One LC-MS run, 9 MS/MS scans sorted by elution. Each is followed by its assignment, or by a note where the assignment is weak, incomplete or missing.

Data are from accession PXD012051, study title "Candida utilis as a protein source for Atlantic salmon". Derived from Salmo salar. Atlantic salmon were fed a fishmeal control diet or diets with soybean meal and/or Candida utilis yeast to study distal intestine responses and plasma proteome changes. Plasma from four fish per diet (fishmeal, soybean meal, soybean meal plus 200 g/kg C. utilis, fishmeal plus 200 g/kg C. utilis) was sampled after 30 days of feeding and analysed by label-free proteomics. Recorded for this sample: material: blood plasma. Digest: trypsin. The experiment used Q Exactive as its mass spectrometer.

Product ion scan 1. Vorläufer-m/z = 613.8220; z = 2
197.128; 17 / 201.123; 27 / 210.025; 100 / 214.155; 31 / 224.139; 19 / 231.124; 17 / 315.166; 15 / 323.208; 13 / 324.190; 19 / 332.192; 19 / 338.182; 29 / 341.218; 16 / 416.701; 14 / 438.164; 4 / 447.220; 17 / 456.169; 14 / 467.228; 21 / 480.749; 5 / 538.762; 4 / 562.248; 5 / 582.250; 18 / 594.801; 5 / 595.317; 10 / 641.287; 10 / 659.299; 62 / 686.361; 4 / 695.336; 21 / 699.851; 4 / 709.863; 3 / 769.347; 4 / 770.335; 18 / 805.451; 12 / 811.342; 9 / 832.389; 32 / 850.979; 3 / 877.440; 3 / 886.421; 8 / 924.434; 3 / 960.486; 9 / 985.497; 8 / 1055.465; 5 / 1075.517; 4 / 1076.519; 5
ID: QLVVQPDN[+0.9840]QGK
Reliability: near certain, 98%
Bonds covered: 6 of 10
Marked peaks:
a2	214.155
b2-H2O	224.139
y3-NH3	315.166
b3-H2O	323.208
b3-NH3	324.190
y3	332.192
b3	341.218
y4	447.220
internal QPDN[+0.9840]	456.169
y5	562.248
y6-H2O	641.287
y6	659.299
y7-H2O	769.347
y7-NH3	770.335
b8-H2O	877.440
y8	886.421
y9	985.497

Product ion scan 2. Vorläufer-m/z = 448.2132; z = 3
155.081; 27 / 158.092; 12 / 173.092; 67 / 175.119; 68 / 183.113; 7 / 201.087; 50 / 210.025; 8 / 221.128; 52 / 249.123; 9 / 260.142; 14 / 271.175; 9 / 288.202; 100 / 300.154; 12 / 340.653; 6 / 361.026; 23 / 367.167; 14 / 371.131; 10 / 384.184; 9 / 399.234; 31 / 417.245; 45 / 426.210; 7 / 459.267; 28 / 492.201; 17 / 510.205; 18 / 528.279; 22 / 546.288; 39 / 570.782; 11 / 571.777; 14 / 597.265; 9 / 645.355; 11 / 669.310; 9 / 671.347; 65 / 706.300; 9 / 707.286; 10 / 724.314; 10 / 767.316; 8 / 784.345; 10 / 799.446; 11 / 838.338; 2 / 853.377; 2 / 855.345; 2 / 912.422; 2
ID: AEVMKDVEELR with an aluminium ion in place of three protons (+23.958 Da) (unlocalised)
Reliability: very likely, 90%
Marked peaks:
y1-NH3	158.092
a2	173.092
y1	175.119
b2	201.087
internal MK	260.142
y2-NH3	271.175
y2	288.202
b3	300.154
y3-H2O	399.234
y3	417.245
y4-H2O	528.279
y4	546.288
y9(2+)	571.777
y5	645.355
y6-NH3	767.316
y6	784.345

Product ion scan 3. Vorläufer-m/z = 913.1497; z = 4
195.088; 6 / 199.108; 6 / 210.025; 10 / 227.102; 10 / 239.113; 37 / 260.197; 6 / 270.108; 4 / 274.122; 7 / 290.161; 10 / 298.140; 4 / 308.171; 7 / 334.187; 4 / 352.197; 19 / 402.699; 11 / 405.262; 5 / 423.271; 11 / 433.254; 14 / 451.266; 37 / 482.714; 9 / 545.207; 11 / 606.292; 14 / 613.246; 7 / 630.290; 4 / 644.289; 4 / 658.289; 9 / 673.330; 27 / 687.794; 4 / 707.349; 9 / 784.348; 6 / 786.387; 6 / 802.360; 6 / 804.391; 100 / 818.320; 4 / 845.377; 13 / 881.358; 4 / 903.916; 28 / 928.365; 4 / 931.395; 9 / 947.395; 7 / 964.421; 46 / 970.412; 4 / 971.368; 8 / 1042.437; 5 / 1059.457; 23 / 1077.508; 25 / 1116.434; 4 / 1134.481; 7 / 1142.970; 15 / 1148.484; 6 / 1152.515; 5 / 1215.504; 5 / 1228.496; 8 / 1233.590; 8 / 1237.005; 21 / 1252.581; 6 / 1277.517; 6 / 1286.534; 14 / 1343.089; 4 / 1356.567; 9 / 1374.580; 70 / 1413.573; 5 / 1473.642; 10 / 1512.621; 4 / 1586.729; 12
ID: GTEQEKEEQPEAGGC[+57.0215]THASEQ[+0.9840]MGVLC[+57.0215]PTGC[+57.0215]ELK via the M+1 peak
Reliability: very likely, 85%
Not ruled out: GTEQEKEEQPEAGGC[+57.0215]THASEQMGVLC[+57.0215]PTGC[+57.0215]ELK via the M+2 peak (long shot, 5%)
Bonds covered: 13 of 32
Marked peaks, taking the likeliest candidate:
internal PT	199.108
internal PE	227.102
internal TH	239.113
y2	260.197
b3-H2O	270.108
internal LC[+57.0215]	274.122
internal PEA	298.140
y7(2+)	402.699
y8(2+)	482.714
y5	606.292
internal PTGC[+57.0215]EL	658.289
y6	707.349
b7-H2O	784.348
y7-H2O	786.387
b7	802.360
y7	804.391
b8	931.395
y8-NH3	947.395
y8	964.421
b18(2+)	970.412
b9-NH3	1042.437
b9	1059.457
y9	1077.508
b21(2+)	1142.970
b23-NH3(2+)	1228.496
y11	1233.590
b23(2+)	1237.005
b24-H2O(2+)	1277.517
b24(2+)	1286.534
b25(2+)	1343.089

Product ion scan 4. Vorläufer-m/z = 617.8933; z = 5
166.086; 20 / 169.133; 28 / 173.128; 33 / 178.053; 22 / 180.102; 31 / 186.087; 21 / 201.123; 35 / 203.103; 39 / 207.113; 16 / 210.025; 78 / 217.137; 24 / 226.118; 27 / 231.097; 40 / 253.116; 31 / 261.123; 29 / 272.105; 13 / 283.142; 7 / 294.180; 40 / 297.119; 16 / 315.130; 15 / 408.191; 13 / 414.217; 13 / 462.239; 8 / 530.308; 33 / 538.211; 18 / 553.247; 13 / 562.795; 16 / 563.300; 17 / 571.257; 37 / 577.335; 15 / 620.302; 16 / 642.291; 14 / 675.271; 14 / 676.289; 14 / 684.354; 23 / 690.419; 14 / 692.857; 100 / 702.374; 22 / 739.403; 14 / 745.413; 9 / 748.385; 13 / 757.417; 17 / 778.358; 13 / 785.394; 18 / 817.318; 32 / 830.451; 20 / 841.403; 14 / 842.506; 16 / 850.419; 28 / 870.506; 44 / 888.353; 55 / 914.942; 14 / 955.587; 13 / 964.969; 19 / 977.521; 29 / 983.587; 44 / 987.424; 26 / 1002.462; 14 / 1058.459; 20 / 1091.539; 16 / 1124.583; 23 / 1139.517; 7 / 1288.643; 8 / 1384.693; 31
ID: C[+39.9949]KGLEMDAVAVTEEGQPYFFKGDHVFK
Reliability: likely, 70%
Marked peaks:
b2	272.105
y2	294.180
internal EGQ-H2O	297.119
internal EGQ	315.130
internal PYF	408.191
y11(3+)	462.239
y4	530.308
b5-H2O	553.247
y9(2+)	562.795
y9(2+) iso1	563.300
b5	571.257
y6-H2O	684.354
y11(2+)	692.857
y13(2+)	785.394
b7	817.318
y7	830.451
y14-NH3(2+)	841.403
b8	888.353
y16(2+)	964.969
y8	977.521
b9	987.424
b10	1058.459
y9	1124.583
b11-H2O	1139.517
y11	1384.693

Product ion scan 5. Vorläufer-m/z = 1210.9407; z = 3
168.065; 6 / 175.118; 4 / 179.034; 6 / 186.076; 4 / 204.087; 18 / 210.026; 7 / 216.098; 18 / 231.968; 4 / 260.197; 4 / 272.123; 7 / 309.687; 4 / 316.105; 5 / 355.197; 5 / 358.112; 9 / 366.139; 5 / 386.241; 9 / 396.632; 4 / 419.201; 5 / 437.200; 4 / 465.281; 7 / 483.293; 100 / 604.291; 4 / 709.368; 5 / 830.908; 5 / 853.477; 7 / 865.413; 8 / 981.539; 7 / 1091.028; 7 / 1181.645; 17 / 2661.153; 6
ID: SQLGQDVNDRITESADVASQYAVSLQEQLPPAAK via the M+2 peak
Reliability: toss-up, 50%
Marked peaks:
b2	216.098
y4	386.241
y5	483.293
y8	853.477
b16(2+)	865.413
y9	981.539
y11	1181.645

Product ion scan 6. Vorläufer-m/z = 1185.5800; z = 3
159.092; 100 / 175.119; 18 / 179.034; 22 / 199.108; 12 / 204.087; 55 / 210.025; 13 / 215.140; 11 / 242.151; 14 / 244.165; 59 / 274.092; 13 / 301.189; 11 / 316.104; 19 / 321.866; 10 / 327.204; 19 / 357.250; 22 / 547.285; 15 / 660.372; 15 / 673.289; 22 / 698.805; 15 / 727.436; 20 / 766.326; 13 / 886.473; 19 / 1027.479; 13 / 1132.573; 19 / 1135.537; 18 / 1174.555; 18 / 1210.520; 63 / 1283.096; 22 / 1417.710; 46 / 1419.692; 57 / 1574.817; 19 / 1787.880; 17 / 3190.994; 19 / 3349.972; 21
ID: AEGTEKTDTYNWLLC[+57.0215]PTGVTMTEEVELQLPK via the M+1 peak
Reliability: toss-up, 60%
Marked peaks:
imm(W)	159.092
internal PT	199.108
internal LQ	242.151
y2	244.165
y3	357.250
b12(2+)	698.805
y6	727.436
b11	1210.520

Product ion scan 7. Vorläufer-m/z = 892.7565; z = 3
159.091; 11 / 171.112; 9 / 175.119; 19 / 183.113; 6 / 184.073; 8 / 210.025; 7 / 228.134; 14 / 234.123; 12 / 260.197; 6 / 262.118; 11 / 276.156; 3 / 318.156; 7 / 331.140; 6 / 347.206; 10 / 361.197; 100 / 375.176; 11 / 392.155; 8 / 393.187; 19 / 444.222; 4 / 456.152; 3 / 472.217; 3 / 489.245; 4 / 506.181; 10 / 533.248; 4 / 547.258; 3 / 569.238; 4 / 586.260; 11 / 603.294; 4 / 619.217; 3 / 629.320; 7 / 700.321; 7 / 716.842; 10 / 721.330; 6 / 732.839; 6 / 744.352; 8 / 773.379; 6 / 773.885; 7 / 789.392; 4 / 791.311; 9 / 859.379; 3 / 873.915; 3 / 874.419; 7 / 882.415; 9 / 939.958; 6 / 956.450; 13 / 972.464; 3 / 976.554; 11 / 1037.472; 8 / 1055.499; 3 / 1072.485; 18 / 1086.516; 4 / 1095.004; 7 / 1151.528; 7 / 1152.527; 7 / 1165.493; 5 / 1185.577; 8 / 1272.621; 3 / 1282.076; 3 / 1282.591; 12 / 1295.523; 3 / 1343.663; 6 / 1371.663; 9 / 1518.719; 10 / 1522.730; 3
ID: IGGFNNYFW[+31.9898]IGLSDRELEGDWR
Reliability: likely, 80%
Marked peaks:
imm(W)	159.091
b2	171.112
y1	175.119
b3	228.134
internal FN-CO	234.123
internal FN	262.118
y2	361.197
internal NNY	392.155
b5-NH3	472.217
b5	489.245
y4	533.248
b6-NH3	586.260
b6	603.294
y12(2+)	716.842
y13(2+)	773.379
y13(2+) iso1	773.885
y14-NH3(2+)	873.915
y14(2+)	882.415
y18(2+)	1151.528
y21(2+)	1282.076

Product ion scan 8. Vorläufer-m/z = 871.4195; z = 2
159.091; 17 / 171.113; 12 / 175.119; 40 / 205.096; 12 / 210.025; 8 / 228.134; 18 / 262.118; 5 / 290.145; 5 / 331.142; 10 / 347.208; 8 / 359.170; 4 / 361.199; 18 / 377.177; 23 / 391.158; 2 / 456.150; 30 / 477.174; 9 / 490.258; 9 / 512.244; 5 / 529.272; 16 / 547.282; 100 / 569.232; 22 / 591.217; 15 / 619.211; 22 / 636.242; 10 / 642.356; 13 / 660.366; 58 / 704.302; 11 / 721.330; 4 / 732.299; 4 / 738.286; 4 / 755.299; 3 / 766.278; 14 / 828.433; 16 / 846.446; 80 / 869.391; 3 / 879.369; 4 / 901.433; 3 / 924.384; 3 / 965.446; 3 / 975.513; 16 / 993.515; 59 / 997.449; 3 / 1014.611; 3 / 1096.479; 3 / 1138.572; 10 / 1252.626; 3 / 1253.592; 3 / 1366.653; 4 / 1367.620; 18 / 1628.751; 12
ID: IGGFNN[-17.0265]YFWIGLSDR
Reliability: toss-up, 45%
Not ruled out: IGGFN[-17.0265]NYFWIGLSDR (long shot, 30%)
Marked peaks, taking the likeliest candidate:
imm(W)	159.091
b2	171.113
y1	175.119
internal GF	205.096
b3	228.134
internal FN	262.118
y2	290.145
y3-H2O	359.170
y3	377.177
y4	490.258
y5-H2O	529.272
y5	547.282
b6-NH3	569.232
y6-H2O	642.356
y6	660.366
b7-NH3	732.299
y7-H2O	828.433
y7	846.446
b8-NH3	879.369
y8	993.515
y9-H2O	1138.572
y10	1253.592
y14	1628.751

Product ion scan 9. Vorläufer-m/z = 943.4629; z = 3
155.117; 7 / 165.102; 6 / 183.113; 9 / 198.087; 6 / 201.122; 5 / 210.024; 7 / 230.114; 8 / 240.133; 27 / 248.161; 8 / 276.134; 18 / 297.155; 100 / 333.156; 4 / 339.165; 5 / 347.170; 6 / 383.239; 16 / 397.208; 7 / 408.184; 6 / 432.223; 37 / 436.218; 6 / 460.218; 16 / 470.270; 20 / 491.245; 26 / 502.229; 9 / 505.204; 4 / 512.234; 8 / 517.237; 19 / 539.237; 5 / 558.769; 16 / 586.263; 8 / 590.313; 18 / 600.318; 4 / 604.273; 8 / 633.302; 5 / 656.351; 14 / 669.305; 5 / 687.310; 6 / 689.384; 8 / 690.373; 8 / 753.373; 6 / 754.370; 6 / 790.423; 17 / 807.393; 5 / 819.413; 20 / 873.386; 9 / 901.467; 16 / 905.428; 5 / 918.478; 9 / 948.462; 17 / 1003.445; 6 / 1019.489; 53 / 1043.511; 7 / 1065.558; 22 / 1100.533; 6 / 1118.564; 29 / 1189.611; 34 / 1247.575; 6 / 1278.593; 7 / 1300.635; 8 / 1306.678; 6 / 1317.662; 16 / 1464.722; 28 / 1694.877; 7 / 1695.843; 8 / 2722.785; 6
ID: [+26.0157]-VGGGYGSTQSTIMVFQAVAEYWSHVK
Reliability: very likely, 90%
Bonds covered: 16 of 25
Marked peaks:
a2	155.117
b2-H2O	165.102
b2	183.113
internal TQ	230.114
b3	240.133
internal FQ	276.134
b4	297.155
internal FQA	347.170
y3	383.239
a5	432.223
b5	460.218
y4	470.270
b6	517.237
b7-H2O	586.263
b7	604.273
y5	656.351
b8-H2O	687.310
y6	819.413
y7	948.462
b11-H2O	1003.445
y8	1019.489
y9	1118.564
y10	1189.611
b13-H2O	1247.575
y11-NH3	1300.635
y11	1317.662
y12	1464.722